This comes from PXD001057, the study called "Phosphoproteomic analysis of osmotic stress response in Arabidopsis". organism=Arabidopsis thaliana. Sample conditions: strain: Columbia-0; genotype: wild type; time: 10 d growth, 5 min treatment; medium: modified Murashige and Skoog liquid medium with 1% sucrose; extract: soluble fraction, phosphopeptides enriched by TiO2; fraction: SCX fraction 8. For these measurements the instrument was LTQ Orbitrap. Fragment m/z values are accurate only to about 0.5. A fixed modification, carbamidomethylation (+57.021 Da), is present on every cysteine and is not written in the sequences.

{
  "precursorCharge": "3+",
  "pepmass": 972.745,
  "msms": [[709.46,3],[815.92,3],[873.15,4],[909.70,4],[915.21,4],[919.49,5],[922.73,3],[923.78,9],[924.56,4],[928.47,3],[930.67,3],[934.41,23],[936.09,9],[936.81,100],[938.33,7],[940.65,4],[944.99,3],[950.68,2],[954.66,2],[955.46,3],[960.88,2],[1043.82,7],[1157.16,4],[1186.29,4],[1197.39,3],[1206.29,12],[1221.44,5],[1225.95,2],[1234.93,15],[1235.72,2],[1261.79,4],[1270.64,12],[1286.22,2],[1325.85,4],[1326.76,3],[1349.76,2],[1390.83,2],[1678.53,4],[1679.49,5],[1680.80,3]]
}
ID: not identified
Measured neutral mass: 2915.213 Da